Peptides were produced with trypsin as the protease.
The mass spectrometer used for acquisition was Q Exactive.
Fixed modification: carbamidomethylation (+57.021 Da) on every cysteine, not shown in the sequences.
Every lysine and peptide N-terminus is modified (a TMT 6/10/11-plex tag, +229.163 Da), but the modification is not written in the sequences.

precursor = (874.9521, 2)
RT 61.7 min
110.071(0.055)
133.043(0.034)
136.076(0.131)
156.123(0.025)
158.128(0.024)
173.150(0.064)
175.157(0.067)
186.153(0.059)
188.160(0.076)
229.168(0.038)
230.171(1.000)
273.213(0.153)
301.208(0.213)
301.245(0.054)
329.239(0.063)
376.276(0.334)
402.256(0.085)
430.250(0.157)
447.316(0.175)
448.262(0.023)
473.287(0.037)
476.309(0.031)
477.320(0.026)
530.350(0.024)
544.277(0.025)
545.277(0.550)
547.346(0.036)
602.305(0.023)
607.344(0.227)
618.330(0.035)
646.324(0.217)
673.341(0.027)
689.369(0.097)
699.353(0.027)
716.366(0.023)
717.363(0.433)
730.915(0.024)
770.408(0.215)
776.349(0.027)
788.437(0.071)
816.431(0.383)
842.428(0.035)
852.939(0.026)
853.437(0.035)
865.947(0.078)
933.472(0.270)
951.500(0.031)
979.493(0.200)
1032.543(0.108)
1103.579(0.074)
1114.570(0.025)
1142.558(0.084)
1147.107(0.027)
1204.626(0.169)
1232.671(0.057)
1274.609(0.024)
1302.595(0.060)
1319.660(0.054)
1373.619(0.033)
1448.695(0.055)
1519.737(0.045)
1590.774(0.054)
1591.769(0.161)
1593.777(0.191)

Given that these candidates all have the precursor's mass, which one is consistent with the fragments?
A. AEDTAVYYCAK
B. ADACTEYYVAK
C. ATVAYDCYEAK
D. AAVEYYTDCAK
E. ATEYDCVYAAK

A. b and y ions that find a matching peak: 20 for A, 6 for B, 7 for C, 8 for D and 7 for E.

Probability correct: 99%
Peak labels:
immonium C(cam): 133.04
immonium Y: 136.08
whole tag: 230.17
a1: 273.21
b1: 301.21
y1: 376.28
a2: 402.26
b2: 430.25
y2: 447.32
b3: 545.28
y3: 607.34
a4: 618.33
b4: 646.32
a5: 689.37
b5-H2O: 699.35
b5: 717.36
y4: 770.41
a6: 788.44
b6: 816.43
parent-H2O 2+: 865.95
y5: 933.47
a7: 951.50
b7: 979.49
y6: 1032.54
y7: 1103.58
a8: 1114.57
b8: 1142.56
y8: 1204.63
b9: 1302.60
y9: 1319.66
b10: 1373.62
y10: 1448.70